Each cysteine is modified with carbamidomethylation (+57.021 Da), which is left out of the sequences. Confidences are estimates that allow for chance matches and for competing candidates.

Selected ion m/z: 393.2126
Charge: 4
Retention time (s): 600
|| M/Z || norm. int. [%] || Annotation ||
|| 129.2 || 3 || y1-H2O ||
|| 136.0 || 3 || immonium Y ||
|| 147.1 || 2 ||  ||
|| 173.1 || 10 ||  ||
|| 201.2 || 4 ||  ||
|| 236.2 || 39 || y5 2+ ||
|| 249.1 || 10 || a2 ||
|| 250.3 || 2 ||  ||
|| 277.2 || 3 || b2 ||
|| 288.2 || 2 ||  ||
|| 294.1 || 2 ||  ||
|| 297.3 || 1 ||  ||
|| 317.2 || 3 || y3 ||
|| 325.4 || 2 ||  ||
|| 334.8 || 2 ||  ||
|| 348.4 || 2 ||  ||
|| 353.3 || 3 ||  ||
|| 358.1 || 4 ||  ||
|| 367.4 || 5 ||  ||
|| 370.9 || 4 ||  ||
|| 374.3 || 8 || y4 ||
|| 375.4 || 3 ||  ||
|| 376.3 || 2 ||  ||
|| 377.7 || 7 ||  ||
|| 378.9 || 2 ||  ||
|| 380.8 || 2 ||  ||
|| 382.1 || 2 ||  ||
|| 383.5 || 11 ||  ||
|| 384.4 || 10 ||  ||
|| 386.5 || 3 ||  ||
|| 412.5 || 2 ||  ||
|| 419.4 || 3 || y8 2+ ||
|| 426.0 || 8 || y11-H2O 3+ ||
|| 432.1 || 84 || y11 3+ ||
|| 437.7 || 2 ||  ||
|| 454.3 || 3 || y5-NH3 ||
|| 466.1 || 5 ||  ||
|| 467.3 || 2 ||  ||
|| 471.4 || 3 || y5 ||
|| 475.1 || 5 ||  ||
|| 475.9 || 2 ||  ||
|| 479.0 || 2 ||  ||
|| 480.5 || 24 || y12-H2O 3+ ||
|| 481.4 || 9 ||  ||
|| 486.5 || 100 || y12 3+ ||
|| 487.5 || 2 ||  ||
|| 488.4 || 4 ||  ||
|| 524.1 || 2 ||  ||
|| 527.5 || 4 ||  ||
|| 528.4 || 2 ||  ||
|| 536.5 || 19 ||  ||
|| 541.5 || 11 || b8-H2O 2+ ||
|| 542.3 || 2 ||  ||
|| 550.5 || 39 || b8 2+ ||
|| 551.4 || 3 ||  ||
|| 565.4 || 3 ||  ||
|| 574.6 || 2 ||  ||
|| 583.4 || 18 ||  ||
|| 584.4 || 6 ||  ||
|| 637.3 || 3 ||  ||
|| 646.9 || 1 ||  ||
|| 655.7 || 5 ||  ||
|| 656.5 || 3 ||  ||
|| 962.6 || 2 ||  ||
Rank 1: IYYRHTQHPGGLK
Probability correct: 0.99
Other contenders: none
Modified residues: none | Theoretical neutral mass: 1568.8212 Da | Matched intensity: 64% | Bond coverage: 6 of 12 | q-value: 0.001 | Protein match: Large ribosomal subunit protein uL13 (rplM, P70974) | Location: 74-86 | Organism: Bacillus subtilis

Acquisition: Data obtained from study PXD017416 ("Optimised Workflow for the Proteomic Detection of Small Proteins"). The biological material was derived from Bacillus subtilis subsp. subtilis str. 168. The digesting enzyme was trypsin. The method of fragmentation was CID. Fragment tolerance: 0.5 m/z.